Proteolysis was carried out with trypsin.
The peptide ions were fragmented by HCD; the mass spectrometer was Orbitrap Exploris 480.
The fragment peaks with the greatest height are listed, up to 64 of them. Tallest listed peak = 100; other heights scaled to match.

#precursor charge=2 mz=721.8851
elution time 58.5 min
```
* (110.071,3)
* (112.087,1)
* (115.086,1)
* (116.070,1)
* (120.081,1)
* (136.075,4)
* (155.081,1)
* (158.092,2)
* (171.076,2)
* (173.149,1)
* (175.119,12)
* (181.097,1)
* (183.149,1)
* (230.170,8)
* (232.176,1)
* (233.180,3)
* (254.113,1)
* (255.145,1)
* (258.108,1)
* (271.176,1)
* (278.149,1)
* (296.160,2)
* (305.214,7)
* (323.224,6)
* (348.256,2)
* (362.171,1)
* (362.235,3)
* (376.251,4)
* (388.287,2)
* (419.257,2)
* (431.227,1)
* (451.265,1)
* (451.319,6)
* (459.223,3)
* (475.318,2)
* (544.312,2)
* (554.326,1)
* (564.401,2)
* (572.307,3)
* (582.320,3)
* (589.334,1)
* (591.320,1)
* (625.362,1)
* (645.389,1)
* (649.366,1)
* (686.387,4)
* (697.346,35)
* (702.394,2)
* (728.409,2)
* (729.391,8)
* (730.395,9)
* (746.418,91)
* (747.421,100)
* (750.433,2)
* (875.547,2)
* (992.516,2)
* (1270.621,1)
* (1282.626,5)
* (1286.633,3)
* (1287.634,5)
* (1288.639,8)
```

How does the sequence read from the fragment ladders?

The precursor ion at m/z 721.8851 carries charge 2+, so its neutral mass is 1441.756 Da.

y series, read from the C-terminus, starting from water plus a proton (19.018):
y1 175.119: +156.101 = R
y3 451.265: +276.146 = perhaps L/I + Y (order unknown)
y5 649.366: +198.101 = perhaps P + T (order unknown)
y6 746.418: +97.052 = P
MH+ minus the last y ion: 696.34 = a gap, not read here

b series | from N-terminus | start H+ (1.007):
b1 362.235: +361.228 = G with the terminal +304.21
b2 419.257: +57.022 = G
b3 582.320: +163.063 = Y
b4 697.346: +115.026 = D

Partial sequence: [TMTpro]-GGYDP{198.101}{276.146}R.

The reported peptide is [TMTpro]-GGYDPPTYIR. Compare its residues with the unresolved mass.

The gap of 198.101 is PT, calculated 198.100.
The gap of 276.146 is YI, calculated 276.147.
The whole peptide comes to 1441.753 Da, against 1441.756 measured.

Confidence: near certain, 99%
Fragment assignments: 112.09 is R-17 immonium, 136.08 is Y immonium, 158.09 is y1-17, 175.12 is y1, 271.18 is y2-17, 278.15 is internal PPT-18, 296.16 is internal PPT, 305.21 is tag ion, 362.17 is internal PTY, 362.24 is b1, 419.26 is b2, 431.23 is y7^2, 451.27 is y3, 459.22 is internal PPTY, 554.33 is a3, 572.31 is internal PPTYI, 582.32 is b3, 649.37 is y5, 697.35 is b4, 728.41 is y6-18, 729.39 is y6-17, 746.42 is y6